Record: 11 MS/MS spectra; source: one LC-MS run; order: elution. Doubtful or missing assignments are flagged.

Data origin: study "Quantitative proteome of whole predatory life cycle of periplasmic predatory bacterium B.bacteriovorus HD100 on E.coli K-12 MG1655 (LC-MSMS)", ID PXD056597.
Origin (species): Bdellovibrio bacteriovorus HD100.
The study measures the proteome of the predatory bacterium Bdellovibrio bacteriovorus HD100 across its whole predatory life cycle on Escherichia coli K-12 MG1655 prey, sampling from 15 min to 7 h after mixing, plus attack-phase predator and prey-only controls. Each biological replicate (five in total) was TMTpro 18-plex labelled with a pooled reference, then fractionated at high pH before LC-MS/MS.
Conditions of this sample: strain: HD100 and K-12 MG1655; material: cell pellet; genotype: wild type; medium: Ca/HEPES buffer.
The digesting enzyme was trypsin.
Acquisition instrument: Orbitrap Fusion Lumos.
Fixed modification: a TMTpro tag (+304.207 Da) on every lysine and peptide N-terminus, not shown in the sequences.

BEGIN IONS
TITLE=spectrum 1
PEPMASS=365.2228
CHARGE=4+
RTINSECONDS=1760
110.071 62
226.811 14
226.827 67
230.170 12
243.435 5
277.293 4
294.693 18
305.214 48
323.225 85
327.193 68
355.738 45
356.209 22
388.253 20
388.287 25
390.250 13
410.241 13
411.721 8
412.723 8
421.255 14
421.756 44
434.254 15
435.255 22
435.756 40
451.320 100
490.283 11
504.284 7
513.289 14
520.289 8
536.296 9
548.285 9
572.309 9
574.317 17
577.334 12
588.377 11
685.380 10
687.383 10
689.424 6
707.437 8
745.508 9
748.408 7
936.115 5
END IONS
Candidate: no reliable match

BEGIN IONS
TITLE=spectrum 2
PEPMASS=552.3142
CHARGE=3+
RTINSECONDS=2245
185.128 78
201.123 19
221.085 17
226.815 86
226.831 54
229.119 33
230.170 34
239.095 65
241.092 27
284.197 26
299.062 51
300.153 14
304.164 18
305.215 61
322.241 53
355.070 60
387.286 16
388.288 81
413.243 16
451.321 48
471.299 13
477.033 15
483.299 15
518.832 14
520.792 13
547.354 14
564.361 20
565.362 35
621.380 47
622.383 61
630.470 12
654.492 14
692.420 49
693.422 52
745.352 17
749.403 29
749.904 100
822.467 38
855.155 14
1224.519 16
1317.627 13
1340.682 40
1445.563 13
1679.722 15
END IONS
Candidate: unassigned

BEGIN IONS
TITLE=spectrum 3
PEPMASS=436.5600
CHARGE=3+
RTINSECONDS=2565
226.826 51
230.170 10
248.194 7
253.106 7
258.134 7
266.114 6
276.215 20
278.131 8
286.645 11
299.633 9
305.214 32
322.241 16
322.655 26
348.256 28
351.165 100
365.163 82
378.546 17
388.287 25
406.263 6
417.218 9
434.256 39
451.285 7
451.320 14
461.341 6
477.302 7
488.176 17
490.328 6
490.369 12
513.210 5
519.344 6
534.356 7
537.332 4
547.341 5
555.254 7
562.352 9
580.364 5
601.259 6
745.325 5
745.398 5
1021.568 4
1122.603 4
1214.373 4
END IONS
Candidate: no confident match

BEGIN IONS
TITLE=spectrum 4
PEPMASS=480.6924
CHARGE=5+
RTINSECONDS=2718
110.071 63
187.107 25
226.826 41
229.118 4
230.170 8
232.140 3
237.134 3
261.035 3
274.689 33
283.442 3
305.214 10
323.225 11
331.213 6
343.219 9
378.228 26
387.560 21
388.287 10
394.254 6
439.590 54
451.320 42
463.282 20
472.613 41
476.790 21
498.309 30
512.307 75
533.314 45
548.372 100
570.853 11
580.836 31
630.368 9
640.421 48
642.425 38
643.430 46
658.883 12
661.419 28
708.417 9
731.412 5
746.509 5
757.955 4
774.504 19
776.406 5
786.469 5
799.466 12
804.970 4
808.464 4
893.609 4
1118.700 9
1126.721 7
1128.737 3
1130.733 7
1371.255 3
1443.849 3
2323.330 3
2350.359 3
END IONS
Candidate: no confident match

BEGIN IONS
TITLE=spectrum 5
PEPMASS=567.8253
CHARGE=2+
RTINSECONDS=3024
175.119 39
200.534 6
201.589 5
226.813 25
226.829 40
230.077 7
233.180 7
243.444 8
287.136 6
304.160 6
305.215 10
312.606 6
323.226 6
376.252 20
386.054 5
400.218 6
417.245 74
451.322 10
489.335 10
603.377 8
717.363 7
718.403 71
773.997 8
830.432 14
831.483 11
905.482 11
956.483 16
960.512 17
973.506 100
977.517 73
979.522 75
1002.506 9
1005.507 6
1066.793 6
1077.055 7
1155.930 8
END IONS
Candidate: ALNDLER
Conf.: 0.85
Peak labels: [(175.119, "y1"), (304.160, "y2"), (417.245, "y3"), (376.252, "b1"), (489.335, "b2"), (603.377, "b3"), (718.403, "b4"), (831.483, "b5"), (287.136, "y2-NH3"), (400.218, "y3-NH3"), (305.215, "cleaved tag")]

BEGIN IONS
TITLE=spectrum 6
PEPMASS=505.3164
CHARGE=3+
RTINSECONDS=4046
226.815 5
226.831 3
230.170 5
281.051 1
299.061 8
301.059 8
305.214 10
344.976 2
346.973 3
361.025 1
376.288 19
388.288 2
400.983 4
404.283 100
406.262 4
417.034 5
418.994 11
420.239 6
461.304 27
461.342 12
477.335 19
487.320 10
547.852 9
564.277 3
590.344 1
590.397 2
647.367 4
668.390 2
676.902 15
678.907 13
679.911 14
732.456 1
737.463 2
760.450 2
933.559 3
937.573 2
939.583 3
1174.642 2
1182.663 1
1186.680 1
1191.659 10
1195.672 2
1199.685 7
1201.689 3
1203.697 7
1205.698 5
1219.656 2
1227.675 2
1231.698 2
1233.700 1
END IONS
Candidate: DLGGLFKR
Conf.: 0.75
Peak labels: [(547.852, "y7++"), (420.239, "b1"), (590.344, "b3"), (647.367, "b4"), (760.450, "b5"), (590.397, "y2-NH3"), (737.463, "y3-NH3"), (732.456, "a5"), (305.214, "cleaved tag")]

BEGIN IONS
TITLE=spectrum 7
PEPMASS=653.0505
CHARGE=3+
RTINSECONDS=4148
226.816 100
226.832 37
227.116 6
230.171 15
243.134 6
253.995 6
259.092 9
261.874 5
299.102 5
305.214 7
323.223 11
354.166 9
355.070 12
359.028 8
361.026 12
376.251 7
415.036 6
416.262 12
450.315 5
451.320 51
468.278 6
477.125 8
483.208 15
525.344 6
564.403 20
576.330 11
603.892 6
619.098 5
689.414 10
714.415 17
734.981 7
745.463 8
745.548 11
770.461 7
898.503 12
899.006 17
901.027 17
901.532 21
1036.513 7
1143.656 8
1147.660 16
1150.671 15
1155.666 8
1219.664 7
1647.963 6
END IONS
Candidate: not identified

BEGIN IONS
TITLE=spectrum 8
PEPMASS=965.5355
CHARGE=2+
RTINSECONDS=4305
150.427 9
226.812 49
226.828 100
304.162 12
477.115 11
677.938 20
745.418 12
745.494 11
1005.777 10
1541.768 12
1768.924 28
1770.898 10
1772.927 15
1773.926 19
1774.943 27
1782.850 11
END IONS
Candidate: no confident match

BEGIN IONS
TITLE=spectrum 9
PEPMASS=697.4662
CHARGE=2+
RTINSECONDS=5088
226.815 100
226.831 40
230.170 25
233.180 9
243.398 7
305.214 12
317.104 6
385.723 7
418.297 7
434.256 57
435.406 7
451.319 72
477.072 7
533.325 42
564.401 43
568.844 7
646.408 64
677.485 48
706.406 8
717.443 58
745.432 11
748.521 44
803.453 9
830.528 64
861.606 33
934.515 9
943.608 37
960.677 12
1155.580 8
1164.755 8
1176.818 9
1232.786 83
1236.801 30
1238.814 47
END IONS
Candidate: EVLALLK
Conf.: 0.95
Peak labels: [(451.319, "y1"), (564.401, "y2"), (677.485, "y3"), (748.521, "y4"), (861.606, "y5"), (960.677, "y6"), (434.256, "b1"), (533.325, "b2"), (646.408, "b3"), (717.443, "b4"), (830.528, "b5"), (943.608, "b6"), (305.214, "cleaved tag")]

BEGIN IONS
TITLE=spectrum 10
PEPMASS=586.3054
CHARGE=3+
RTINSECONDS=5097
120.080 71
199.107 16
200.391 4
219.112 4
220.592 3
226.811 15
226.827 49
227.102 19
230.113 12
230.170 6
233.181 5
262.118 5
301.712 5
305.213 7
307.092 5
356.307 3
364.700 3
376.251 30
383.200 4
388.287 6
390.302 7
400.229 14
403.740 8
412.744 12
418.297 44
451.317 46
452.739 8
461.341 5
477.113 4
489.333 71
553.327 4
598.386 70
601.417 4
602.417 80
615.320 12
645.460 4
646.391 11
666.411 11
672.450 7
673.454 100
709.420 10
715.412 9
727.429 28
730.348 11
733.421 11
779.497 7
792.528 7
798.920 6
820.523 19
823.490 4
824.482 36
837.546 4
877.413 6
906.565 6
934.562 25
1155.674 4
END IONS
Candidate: LPMSFFDNTPAGR
Conf.: 0.95
Peak labels: [(400.229, "y4"), (615.320, "y6"), (730.348, "y7"), (877.413, "y8"), (418.297, "b1"), (646.391, "b3"), (733.421, "b4"), (383.200, "y4-NH3"), (715.412, "b4-H2O"), (390.302, "a1"), (120.080, "Imm-F"), (305.213, "cleaved tag")]

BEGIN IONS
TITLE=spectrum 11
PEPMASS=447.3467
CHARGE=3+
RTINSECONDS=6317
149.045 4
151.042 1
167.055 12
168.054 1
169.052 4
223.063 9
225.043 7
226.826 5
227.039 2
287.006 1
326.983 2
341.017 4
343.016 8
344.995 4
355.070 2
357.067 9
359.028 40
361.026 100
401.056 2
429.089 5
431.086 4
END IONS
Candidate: unknown